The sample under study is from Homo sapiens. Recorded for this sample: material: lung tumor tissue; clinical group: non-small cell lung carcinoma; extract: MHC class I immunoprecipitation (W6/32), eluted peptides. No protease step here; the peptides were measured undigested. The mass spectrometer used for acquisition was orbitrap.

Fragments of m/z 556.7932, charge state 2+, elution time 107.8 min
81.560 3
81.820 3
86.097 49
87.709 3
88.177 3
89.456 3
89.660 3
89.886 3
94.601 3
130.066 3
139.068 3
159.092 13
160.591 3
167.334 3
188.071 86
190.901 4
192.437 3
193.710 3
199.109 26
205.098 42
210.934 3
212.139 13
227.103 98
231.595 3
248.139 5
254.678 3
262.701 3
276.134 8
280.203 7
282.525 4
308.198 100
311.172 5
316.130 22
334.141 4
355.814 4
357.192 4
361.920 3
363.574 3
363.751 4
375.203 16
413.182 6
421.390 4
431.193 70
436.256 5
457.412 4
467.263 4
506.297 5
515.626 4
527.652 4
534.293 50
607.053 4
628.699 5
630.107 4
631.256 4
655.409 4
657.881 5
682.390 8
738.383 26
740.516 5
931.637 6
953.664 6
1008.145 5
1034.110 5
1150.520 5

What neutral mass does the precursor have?
Mass (neutral) 1111.572 Da, computed as (m/z − 1.00728) × 2.

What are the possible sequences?
  QFVPPLPEW, probability 0.99

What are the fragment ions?
205.098 = y1+ | 334.141 = y2+ | 431.193 = y3+ | 738.383 = y6+ | 276.134 = b2+ | 375.203 = b3+ | 682.390 = b6+ | 316.130 = y2-H2O+ | 413.182 = y3-H2O+ | 357.192 = b3-H2O+ | 248.139 = a2+ | 308.198 = int(PPL) | 534.293 = int(PPLPE) | 86.097 = imm. L/I | 159.092 = imm. W

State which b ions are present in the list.
b2, b3 and b6.

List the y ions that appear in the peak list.
y1, y2, y3 and y6.

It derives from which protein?
Lysine-specific histone demethylase 1A (KDM1A, O60341), residues 638 to 646.